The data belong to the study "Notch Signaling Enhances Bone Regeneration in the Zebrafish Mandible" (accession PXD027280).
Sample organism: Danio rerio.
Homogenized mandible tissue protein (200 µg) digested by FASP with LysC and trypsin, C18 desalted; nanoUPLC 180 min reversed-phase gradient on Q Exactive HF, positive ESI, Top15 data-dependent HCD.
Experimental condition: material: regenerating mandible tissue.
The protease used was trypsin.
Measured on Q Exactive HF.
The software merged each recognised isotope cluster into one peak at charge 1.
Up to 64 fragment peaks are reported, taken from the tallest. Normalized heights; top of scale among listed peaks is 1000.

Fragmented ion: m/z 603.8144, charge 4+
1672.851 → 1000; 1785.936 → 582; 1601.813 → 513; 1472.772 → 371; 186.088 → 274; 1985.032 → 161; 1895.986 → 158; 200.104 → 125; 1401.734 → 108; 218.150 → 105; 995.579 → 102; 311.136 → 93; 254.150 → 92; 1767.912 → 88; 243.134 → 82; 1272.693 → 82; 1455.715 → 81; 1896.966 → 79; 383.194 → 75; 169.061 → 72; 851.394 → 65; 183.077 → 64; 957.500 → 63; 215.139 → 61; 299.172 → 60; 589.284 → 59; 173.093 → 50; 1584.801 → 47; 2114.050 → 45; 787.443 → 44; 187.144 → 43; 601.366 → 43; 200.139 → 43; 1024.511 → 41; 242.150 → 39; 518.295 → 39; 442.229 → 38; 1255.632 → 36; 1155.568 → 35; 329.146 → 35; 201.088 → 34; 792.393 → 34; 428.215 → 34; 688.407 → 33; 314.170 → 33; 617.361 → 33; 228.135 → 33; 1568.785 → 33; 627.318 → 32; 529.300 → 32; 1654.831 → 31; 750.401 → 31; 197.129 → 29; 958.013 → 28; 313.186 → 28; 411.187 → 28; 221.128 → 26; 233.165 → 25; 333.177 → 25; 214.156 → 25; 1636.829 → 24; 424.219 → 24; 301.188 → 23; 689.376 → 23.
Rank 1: ANLEAQIAEAEERGELAVK(+57.02)DAK, 0.90
PTMs: carbamidomethylation on K19
Formula: C101H170N30O38
Calculated mass: 2411.2292 Da
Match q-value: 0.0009
Measured neutral mass: 2411.228 Da
Peak identities:
169.061  b2-NH3
173.093  int(EA-CO)
183.077  int(EA-H2O)
186.088  b2
200.104  int(AQ)
200.139  y2-H2O
201.088  int(EA)
214.156  int(QI-CO)
215.139  int(LE-CO)
218.150  y2
228.135  int(NL)
242.150  int(QI)
243.134  int(LE)
299.172  b3
311.136  int(EAQ-H2O)
313.186  int(AQI)
314.170  int(LEA)
329.146  int(EAQ)
333.177  y3
411.187  b4-NH3
428.215  b4
442.229  int(LEAQ)
518.295  y4
617.361  y5
957.500  y17++
1272.693  y11
1401.734  y12
1472.772  y13
1584.801  y14-NH3
1601.813  y14
1654.831  y15-H2O
1672.851  y15
1767.912  y16-H2O
1785.936  y16
1895.986  y17-H2O
1896.966  y17-NH3
1985.032  y18